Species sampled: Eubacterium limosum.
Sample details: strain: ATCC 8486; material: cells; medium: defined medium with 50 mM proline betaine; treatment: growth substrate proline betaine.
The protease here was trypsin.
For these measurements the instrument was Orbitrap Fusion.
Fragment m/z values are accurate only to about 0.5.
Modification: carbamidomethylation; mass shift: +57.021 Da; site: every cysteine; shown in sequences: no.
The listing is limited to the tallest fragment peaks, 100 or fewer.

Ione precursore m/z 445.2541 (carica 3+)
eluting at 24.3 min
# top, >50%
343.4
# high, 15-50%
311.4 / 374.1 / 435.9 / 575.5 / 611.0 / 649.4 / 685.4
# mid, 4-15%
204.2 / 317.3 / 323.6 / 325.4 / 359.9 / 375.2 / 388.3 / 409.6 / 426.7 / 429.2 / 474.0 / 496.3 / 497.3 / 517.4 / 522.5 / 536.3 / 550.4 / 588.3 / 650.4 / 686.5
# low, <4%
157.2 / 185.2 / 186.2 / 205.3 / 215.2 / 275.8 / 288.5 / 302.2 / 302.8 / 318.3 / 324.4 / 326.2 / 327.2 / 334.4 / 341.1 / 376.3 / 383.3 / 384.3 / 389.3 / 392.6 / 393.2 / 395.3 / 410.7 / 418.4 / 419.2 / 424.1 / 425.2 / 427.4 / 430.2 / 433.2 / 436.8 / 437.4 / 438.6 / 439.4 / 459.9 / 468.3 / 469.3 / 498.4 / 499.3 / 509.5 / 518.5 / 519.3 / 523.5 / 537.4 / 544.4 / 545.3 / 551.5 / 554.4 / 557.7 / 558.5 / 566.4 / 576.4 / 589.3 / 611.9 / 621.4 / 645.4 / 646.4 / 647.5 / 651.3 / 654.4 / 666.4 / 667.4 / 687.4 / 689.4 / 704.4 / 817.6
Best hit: IALHDVPAEAIGK, probability 99%
Chemical formula: C60H100N16O18 | Theoretical neutral mass: 1332.7402 Da | Mass error: +0.2 ppm | Explained intensity: 58% | Cleavages seen: 9 of 12 | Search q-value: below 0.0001 | Species: Eubacterium limosum
Identified fragments:
204.2 y2
317.3 y3
388.3 y4
517.4 y5
588.3 y6
685.4 y7
343.4 y7(2+)
575.5 y11(2+)
611.0 y12(2+)
185.2 b2
550.4 b5
275.8 b5(2+)
649.4 b6
325.4 b6(2+)
374.1 b7(2+)
409.6 b8(2+)
474.0 b9(2+)
509.5 b10(2+)
667.4 y7-H2O
389.3 y4 13C
518.5 y5 13C
551.5 b5 13C
589.3 y6 13C
650.4 b6 13C
686.5 y7 13C